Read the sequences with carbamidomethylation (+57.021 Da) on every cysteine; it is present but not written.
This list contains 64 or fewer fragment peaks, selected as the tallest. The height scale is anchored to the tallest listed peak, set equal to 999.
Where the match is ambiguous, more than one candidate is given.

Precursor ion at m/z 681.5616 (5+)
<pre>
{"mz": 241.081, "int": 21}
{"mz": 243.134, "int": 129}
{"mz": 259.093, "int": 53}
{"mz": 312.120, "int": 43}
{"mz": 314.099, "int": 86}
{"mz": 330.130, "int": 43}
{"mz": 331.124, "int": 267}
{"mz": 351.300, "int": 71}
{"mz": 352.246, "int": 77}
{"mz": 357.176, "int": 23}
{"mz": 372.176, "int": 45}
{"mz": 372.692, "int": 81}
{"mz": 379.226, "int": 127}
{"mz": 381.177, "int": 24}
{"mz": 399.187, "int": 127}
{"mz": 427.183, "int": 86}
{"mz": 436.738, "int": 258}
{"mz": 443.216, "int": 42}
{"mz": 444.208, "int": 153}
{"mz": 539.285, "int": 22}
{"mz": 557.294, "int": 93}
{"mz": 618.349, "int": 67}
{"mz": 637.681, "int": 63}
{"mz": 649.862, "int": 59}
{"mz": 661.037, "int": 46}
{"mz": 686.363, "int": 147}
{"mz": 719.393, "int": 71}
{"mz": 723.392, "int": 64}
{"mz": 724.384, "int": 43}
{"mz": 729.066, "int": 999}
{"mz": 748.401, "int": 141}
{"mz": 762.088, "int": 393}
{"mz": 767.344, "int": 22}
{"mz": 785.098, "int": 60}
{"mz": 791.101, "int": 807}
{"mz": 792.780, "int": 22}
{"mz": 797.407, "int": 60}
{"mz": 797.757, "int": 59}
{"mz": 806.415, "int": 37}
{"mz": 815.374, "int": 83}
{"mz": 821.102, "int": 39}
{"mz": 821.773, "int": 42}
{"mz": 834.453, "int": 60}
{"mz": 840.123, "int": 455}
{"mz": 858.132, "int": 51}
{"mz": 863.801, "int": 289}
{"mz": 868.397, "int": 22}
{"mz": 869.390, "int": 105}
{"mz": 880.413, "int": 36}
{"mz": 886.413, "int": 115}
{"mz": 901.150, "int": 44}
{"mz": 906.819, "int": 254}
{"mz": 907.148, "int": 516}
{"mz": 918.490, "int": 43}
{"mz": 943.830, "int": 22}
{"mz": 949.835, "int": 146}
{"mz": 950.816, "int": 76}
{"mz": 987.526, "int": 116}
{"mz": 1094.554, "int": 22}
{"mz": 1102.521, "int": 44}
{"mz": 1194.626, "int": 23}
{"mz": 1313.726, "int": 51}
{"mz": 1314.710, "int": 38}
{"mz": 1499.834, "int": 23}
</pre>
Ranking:
1) SNELLEEAFSVFGQVERAVVIVDDRGRPSGK: very likely
Theoretical neutral mass: 3402.7532 Da; Precursor error: +5.4 ppm; Protein: Non-POU domain-containing octamer-binding protein (NONO, Q15233); Location: 160-190; Taxon: Homo sapiens; Order not shown by the fragments: S1-E3, F12-G13, V15-V19, V20-D23, R25-K31
Marked peaks:
379.226 → y7²⁺
436.738 → y8²⁺
649.862 → y12²⁺
618.349 → y17³⁺
661.037 → y18³⁺
729.066 → y20³⁺
762.088 → y21³⁺
791.101 → y22³⁺
840.123 → y23³⁺
863.801 → y24³⁺
906.819 → y25³⁺
949.835 → y26³⁺
987.526 → y27³⁺
331.124 → b3
444.208 → b4
557.294 → b5
815.374 → b7
886.413 → b8
314.099 → b3-NH3
427.183 → b4-NH3
539.285 → b5-H2O
868.397 → b8-H2O
869.390 → b8-NH3
1094.554 → b20-NH3²⁺
241.081 → int EE-H2O
243.134 → int EL
259.093 → int EE
312.120 → int EEA-H2O
330.130 → int EEA
357.176 → int NEL
372.176 → int LEE
443.216 → int LEEA
907.148 → y25³⁺ M+1

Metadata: In terms of species, the sample is from Homo sapiens. Sample details: strain: U2OS; treatment: untreated; time: 0 h; extract: His10-SUMO-2 conjugate purification (denaturing). Frag. method: HCD.